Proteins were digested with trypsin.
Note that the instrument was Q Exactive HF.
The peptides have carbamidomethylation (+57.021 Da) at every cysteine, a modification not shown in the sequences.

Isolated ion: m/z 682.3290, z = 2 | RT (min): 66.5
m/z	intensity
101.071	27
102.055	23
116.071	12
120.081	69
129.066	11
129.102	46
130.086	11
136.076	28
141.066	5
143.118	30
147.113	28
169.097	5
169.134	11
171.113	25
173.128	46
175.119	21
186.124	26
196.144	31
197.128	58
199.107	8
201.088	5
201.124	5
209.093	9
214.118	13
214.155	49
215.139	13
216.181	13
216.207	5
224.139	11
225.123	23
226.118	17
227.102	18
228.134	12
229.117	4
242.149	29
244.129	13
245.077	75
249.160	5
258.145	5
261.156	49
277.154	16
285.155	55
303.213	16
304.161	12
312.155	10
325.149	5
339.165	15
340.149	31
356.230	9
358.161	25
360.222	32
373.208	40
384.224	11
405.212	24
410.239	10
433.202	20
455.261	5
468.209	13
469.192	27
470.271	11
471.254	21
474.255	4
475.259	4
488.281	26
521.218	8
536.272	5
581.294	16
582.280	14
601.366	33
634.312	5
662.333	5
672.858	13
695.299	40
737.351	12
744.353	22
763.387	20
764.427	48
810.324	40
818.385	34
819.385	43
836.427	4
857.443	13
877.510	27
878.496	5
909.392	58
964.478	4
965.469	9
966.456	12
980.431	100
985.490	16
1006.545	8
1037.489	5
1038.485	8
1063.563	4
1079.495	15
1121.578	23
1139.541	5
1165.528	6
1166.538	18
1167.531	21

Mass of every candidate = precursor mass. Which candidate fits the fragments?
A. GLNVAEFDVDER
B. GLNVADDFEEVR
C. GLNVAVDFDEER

The answer is GLNVAVDFDEER, option C. Series b and y, matched ions: 9 for A, 8 for B and 12 for C.

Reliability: firm
Ions assigned: {"imm(E)": 102.055, "imm(F)": 120.081, "a2": 143.118, "b2": 171.113, "y1": 175.119, "b3": 285.155, "y2": 304.161, "a4": 356.230, "b4": 384.224, "y3": 433.202, "b5": 455.261, "y5": 695.299, "y6": 810.324, "y7": 909.392, "y8": 980.431, "y9": 1079.495}
Probably co-isolated: QLDELYLQVNK/2 at m/z 681.87, with y1 147.113, b2 242.149, y2 261.156, y3 360.222, y4 488.281, y5 601.366, y6 764.427, y7 877.510, y9 1121.578